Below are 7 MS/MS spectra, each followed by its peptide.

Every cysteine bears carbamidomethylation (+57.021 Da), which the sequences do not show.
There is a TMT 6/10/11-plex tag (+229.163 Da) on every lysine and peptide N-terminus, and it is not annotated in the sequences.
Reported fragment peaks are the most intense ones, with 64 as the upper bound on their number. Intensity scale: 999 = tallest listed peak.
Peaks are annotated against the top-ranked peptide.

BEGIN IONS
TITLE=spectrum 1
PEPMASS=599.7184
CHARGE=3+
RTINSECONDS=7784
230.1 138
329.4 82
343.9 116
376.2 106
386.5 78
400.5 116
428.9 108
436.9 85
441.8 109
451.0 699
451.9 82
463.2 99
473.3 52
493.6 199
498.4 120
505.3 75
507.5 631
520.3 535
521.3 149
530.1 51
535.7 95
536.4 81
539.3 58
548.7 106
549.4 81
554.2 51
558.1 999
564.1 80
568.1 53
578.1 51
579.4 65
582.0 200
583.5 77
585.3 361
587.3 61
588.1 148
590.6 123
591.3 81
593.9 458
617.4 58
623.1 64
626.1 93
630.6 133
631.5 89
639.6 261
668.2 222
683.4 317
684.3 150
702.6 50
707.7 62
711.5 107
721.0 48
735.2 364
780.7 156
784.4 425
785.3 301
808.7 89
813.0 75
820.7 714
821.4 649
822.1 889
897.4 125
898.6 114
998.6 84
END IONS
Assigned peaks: 329.4 is b1 | 343.9 is b2^2 | 376.2 is y1 | 400.5 is b3^2 | 451.0 is b4^2 | 463.2 is y2 | 498.4 is b5-18^2 | 507.5 is b5^2 | 520.3 is y3 | 521.3 is y3+i | 558.1 is b6^2 | 593.9 is parent-18^3 | 630.6 is b7-18^2 | 639.6 is b7^2 | 668.2 is b8^2 | 683.4 is y4 | 684.3 is y4+i | 702.6 is b9-18^2 | 711.5 is b9^2 | 735.2 is y9^2 | 784.4 is y5 | 897.4 is y6 | 998.6 is y7
Putative peptide: VKLTITYGSK (very strong, 99%)
Explained intensity: 51% | Source protein: Fatty acid-binding protein, liver (Fabp1, P02692)

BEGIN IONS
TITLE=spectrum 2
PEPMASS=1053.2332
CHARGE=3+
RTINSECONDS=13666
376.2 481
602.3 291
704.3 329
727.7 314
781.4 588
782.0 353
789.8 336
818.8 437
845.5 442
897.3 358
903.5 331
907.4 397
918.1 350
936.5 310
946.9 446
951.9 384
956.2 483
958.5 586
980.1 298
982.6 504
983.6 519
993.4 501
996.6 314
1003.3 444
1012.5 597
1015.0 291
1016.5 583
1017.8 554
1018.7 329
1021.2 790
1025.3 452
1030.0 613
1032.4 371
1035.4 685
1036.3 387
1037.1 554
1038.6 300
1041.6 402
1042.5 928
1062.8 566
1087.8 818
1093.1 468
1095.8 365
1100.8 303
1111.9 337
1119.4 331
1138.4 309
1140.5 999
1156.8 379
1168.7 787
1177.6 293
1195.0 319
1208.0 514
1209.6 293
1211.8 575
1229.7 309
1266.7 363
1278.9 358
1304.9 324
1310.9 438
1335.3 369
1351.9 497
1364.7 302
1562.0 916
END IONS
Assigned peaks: 376.2 is y1 | 602.3 is y3 | 781.4 is y14^2 | 845.5 is y6 | 897.3 is b6 | 946.9 is b17^2 | 958.5 is y7 | 982.6 is b18^2 | 1012.5 is b7 | 1032.4 is b19^2 | 1095.8 is y8 | 1100.8 is b20^2 | 1168.7 is b9 | 1177.6 is y9-17 | 1195.0 is y9 | 1278.9 is b24^2 | 1335.3 is b25^2 | 1562.0 is y14
Putative peptide: CGYTGEDGVEISVPAAGAVHLATALLK (strong, 90%)
Explained intensity: 29% | Source protein: Aminomethyltransferase (Amt, Q5XI85)

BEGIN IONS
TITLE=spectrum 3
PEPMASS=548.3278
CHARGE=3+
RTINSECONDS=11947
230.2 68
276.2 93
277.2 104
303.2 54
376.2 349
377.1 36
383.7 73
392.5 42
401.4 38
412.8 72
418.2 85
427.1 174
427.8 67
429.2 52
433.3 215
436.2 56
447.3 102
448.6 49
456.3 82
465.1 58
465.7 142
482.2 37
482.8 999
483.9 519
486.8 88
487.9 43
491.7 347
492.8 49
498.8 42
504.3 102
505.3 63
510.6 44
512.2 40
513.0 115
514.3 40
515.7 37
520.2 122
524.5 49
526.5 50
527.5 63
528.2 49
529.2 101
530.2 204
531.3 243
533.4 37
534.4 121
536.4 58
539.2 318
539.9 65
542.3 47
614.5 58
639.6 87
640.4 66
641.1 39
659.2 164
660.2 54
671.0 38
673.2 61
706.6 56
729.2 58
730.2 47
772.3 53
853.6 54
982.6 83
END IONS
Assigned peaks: 303.2 is y3 | 418.2 is y4 | 529.2 is y5-17 | 530.2 is y10^2 | 659.2 is y6 | 660.2 is y6+i | 671.0 is b11^2 | 706.6 is b12^2 | 772.3 is y7 | 853.6 is b7-18
Putative peptide: ALGLTVSLIQDAGR (strong, 90%)
Explained intensity: 12% | Source protein: Peptidyl-tRNA hydrolase 2, mitochondrial (Ptrh2, F6S1A7)

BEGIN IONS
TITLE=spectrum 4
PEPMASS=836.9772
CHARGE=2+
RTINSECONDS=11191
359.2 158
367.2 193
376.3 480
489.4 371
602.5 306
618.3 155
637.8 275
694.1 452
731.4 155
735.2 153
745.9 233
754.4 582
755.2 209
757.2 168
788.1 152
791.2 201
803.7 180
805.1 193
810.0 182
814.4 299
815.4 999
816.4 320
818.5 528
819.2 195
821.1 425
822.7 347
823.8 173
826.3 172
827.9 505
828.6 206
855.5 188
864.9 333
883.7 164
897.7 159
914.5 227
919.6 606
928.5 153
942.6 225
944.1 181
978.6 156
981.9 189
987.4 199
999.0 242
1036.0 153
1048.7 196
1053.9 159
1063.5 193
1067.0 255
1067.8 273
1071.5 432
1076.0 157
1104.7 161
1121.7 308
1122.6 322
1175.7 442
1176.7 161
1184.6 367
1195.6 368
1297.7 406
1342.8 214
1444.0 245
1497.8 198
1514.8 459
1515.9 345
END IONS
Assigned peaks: 359.2 is y1-17 | 376.3 is y1 | 489.4 is y2 | 602.5 is y3 | 731.4 is y4 | 754.4 is b4 | 818.5 is y5 | 827.9 is parent-18^2 | 855.5 is b5 | 919.6 is y6 | 942.6 is b6 | 1048.7 is y7 | 1071.5 is b7 | 1184.6 is b8 | 1195.6 is y8 | 1297.7 is b9 | 1342.8 is y9
Putative peptide: TFFETSEILK (very strong, 99%)
Explained intensity: 34% | Source protein: UDP-glucuronosyltransferase (Ugt1a5, Q8VD45)

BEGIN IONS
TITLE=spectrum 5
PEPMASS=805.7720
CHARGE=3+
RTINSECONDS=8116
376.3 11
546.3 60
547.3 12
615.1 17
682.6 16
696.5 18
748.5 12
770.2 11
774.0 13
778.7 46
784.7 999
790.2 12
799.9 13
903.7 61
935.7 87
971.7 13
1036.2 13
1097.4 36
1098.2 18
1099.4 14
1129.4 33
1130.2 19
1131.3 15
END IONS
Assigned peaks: 546.3 is y3 | 547.3 is y3+i | 935.7 is b12^2
Putative peptide: DELGLNKYM[+15.9949]ESDGIK (strong, 90%)
Explained intensity: 10% | Source protein: Carbamoyl-phosphate synthase [ammonia], mitochondrial (Cps1, P07756)

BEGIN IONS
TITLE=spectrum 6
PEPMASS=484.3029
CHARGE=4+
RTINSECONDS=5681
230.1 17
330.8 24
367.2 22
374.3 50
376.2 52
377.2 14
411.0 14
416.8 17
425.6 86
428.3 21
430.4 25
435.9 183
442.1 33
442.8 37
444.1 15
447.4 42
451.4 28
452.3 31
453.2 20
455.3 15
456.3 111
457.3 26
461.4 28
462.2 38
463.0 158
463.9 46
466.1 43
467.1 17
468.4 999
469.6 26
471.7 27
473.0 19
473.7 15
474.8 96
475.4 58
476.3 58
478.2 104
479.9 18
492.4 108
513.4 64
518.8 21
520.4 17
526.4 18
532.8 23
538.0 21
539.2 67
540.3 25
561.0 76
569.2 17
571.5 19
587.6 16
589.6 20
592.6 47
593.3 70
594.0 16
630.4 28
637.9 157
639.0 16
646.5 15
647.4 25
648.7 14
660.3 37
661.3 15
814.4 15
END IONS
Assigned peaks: 376.2 is y1 | 377.2 is y1+i | 425.6 is y7^3 | 435.9 is y3^2 | 474.8 is y8^3 | 476.3 is b7^2 | 492.4 is y4^2 | 513.4 is b3 | 532.8 is b8^2 | 561.0 is y5^2 | 589.6 is y6^2 | 637.9 is y7^2 | 660.3 is b4 | 661.3 is b4+i
Putative peptide: IGIM[+15.9949]PGHIHKK (very strong, 99%)
Explained intensity: 27% | Source protein: Succinate--CoA ligase [ADP/GDP-forming] subunit alpha, mitochondrial (Suclg1, P13086)

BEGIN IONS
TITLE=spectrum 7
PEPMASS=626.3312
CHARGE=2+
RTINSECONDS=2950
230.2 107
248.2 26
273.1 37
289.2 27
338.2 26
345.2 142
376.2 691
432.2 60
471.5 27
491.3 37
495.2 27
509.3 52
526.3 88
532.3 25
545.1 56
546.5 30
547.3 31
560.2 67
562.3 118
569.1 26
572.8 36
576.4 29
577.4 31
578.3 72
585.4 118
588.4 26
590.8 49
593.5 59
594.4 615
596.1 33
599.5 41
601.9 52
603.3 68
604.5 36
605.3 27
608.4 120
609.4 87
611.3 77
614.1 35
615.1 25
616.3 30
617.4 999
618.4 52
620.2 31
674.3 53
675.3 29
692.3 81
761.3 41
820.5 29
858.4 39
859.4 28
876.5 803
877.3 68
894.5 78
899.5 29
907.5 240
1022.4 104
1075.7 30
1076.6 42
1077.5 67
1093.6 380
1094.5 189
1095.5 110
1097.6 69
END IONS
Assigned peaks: 345.2 is b1 | 376.2 is y1 | 432.2 is b2 | 491.3 is y2 | 532.3 is a3 | 560.2 is b3 | 578.3 is y3 | 617.4 is parent-18^2 | 674.3 is b4 | 692.3 is y4 | 761.3 is b5 | 820.5 is y5 | 858.4 is b6-18 | 876.5 is b6 | 877.3 is b6+i | 907.5 is y6
Putative peptide: DSQNSDK (very strong, 99%)
Explained intensity: 50%

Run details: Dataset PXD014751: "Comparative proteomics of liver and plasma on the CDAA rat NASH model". Sample species: Rattus norvegicus. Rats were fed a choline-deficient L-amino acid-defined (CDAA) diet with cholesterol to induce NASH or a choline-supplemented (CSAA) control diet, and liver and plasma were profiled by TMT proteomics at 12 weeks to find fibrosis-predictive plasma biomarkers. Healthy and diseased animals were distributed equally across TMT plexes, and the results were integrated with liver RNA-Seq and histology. Sample details: strain: Han Wistar (RjHan:WI); time: 12 weeks on diet; diet: CDAA and CSAA animals mixed in one TMT plex. enzyme=trypsin. Measured on Orbitrap Fusion Lumos (CID). Expect fragment mass errors of up to 0.5 m/z.